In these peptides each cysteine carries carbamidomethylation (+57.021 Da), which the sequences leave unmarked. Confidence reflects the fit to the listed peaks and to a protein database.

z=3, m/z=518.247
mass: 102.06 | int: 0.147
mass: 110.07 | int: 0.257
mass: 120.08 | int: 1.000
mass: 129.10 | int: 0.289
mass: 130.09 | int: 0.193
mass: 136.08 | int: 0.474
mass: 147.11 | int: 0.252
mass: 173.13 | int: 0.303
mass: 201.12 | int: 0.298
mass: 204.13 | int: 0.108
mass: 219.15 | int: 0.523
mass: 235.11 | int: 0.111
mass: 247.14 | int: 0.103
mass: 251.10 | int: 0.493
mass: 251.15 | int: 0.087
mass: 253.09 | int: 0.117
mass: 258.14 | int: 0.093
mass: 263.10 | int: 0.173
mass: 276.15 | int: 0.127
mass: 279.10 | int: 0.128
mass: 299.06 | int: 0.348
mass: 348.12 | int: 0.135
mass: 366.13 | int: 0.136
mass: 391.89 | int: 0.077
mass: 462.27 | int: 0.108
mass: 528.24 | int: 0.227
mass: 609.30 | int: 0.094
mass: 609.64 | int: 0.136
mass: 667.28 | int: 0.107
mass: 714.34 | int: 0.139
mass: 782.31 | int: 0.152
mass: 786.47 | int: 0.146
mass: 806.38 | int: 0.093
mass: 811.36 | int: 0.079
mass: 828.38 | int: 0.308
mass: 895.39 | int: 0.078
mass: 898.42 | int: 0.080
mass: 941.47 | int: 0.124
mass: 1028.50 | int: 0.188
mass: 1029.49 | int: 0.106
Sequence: VFDYSINSVHDEK (99%)
Explained intensity: 80%
Bond coverage: 8 of 12
Order not fixed by the main ion series: V1-F2, D3-Y4, S8-V9, H10-D11
Ions assigned:
mass: 102.06 | int: 0.147 | label: imm(E)
mass: 110.07 | int: 0.257 | label: imm(H)
mass: 120.08 | int: 1.000 | label: imm(F)
mass: 129.10 | int: 0.289 | label: y1-H2O
mass: 130.09 | int: 0.193 | label: y1-NH3
mass: 136.08 | int: 0.474 | label: imm(Y)
mass: 147.11 | int: 0.252 | label: y1
mass: 173.13 | int: 0.303 | label: int. SI-CO
mass: 201.12 | int: 0.298 | label: int. SI
mass: 204.13 | int: 0.108 | label: unassigned
mass: 219.15 | int: 0.523 | label: a2
mass: 235.11 | int: 0.111 | label: int. FD-CO
mass: 247.14 | int: 0.103 | label: b2
mass: 251.10 | int: 0.493 | label: int. YS
mass: 251.15 | int: 0.087 | label: unassigned
mass: 253.09 | int: 0.117 | label: int. HD
mass: 258.14 | int: 0.093 | label: y2-H2O
mass: 263.10 | int: 0.173 | label: int. FD
mass: 276.15 | int: 0.127 | label: y2
mass: 279.10 | int: 0.128 | label: int. DY
mass: 299.06 | int: 0.348 | label: unassigned
mass: 348.12 | int: 0.135 | label: int. DYS-H2O
mass: 366.13 | int: 0.136 | label: int. DYS
mass: 391.89 | int: 0.077 | label: unassigned
mass: 462.27 | int: 0.108 | label: unassigned
mass: 528.24 | int: 0.227 | label: y4
mass: 609.30 | int: 0.094 | label: y5-H2O
mass: 609.64 | int: 0.136 | label: unassigned
mass: 667.28 | int: 0.107 | label: unassigned
mass: 714.34 | int: 0.139 | label: y6
mass: 782.31 | int: 0.152 | label: unassigned
mass: 786.47 | int: 0.146 | label: unassigned
mass: 806.38 | int: 0.093 | label: unassigned
mass: 811.36 | int: 0.079 | label: y7-NH3
mass: 828.38 | int: 0.308 | label: y7
mass: 895.39 | int: 0.078 | label: unassigned
mass: 898.42 | int: 0.080 | label: unassigned
mass: 941.47 | int: 0.124 | label: y8
mass: 1028.50 | int: 0.188 | label: y9
mass: 1029.49 | int: 0.106 | label: unassigned

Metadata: This one is from Homo sapiens. The sample: method: Q Exactive, LC-MS/MS. The fragments were produced by HCD.